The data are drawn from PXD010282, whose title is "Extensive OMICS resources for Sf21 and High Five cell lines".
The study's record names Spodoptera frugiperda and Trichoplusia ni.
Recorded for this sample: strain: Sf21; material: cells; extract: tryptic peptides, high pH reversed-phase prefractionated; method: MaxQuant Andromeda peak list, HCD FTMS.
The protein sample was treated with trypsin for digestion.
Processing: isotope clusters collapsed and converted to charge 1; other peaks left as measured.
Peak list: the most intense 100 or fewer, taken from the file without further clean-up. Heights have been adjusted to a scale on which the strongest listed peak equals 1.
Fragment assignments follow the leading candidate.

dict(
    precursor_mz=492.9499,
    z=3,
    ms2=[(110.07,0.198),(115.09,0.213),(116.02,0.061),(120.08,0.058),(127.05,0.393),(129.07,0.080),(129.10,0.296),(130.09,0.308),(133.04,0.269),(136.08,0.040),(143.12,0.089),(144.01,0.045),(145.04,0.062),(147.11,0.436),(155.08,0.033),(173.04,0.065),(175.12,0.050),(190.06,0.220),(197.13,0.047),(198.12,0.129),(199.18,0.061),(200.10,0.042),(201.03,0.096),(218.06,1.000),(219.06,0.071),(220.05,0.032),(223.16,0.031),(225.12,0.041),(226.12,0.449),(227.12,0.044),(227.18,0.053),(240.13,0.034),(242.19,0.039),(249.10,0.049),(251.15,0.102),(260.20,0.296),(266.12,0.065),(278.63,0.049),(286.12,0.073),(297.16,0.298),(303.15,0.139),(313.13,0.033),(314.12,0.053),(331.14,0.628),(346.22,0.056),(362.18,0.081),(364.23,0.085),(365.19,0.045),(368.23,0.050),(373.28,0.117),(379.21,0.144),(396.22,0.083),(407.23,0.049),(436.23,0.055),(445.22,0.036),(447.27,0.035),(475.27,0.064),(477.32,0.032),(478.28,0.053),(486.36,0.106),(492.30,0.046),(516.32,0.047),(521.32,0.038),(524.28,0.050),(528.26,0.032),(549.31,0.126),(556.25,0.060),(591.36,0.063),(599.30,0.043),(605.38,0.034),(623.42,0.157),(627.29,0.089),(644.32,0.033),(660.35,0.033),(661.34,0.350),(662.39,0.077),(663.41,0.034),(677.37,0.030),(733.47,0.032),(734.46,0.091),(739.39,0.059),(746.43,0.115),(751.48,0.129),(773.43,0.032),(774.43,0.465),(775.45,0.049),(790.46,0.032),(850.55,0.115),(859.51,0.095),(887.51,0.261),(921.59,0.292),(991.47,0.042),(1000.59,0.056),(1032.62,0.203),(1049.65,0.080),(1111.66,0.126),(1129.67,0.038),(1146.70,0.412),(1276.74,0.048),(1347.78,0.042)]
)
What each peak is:
218.06 b(2)
331.14 b(3)
226.12 PQ internal
147.11 y(1)
1146.70 y(10)
661.34 PQAVQH internal
130.09 y(1)-NH3
297.16 PQA internal
260.20 y(2)
129.10 y(1)-H2O
921.59 y(8)
133.04 a(1)
190.06 a(2)
1032.62 y(9)-NH3
110.07 Imm-H
623.42 y(5)
379.21 QHL internal
303.15 a(3)
198.12 PQ-CO internal
751.48 y(6)
373.28 y(3)
850.55 y(7)
486.36 y(4)
251.15 HL internal
734.46 y(6)-NH3
627.29 b(6)
364.23 HLI internal
396.22 GLPQ internal
1049.65 y(9)
219.06 b(2) M+1
266.12 QH internal
199.18 LI-CO internal
556.25 b(5)
436.23 AVQH internal
227.18 LI internal
478.28 VQHL internal
524.28 PQAVQ internal
492.30 QHLI internal
365.19 VQH internal
227.12 PQ internal M+1
599.30 a(6)
200.10 QA internal
991.47 b(9)
242.19 y(2)-H2O
1129.67 y(10)-NH3
313.13 b(3)-H2O
528.26 a(5)
477.32 HLII internal
223.16 HL-CO internal
Assignment: C(+57.02)GLPQAVQHLIIK (high)
Mass error: -0.3 ppm
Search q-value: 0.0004
Stretches of unproven order: C1-G2